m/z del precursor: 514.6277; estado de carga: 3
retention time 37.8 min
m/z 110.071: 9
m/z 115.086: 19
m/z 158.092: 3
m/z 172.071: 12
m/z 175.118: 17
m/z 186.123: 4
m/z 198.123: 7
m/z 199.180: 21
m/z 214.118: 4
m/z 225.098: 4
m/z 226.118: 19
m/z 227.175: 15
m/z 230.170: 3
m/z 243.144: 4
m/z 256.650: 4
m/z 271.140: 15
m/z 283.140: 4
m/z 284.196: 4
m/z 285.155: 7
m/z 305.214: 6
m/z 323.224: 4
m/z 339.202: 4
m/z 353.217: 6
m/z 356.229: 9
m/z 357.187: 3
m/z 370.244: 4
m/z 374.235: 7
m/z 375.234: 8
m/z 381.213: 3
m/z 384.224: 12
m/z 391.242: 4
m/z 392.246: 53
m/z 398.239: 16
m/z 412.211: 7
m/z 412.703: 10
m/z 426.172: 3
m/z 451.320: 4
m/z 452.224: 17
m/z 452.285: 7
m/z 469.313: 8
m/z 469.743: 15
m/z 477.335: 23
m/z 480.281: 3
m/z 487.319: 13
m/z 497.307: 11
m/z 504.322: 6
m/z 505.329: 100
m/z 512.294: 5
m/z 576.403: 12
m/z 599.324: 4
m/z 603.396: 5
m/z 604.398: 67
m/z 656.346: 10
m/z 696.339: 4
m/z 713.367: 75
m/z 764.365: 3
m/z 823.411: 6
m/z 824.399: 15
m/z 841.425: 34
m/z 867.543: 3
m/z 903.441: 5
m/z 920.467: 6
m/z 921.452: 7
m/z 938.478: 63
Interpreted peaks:
- y1 +R, 175.118
- y3 +SL, 375.234
- y4 +H, 512.294
- y4++, 256.650
- y5 +S, 599.324
- y6 +G, 656.346
- y7 +G, 713.367
- y7++, 357.187
- y8 +Q, 841.425
- y9 +P, 938.478
- y9++, 469.743
- b1 +(tmtpro)-S, 392.246
- b2 +I, 505.329
- b3 +V, 604.398
- y1-NH3, 158.092
- y7-NH3, 696.339
- y8-H2O, 823.411
- y8-NH3, 824.399
- y8-H2O++, 412.211
- y8-NH3++, 412.703
- y9-H2O, 920.467
- y9-NH3, 921.452
- b2-H2O, 487.319
- a2, 477.335
- a3, 576.403
- PQ-CO internal, 198.123
- SH internal, 225.098
- PQ internal, 226.118
- PQG internal, 283.140
- Imm-H, 110.071
- cleaved tag, 305.214
What it could be:
- (tmtpro)-SIVPQGGSHSLR	very high, 99%
Monoisotopic mass: 1540.8646 Da; Cleavages seen: 10 of 11; Taxon: Homo sapiens; Order taken from the database: S10-L11

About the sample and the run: The sample analysed here came from Homo sapiens. Protease used: trypsin. For these measurements the instrument was Orbitrap Exploris 480 and fragmentation was done by HCD.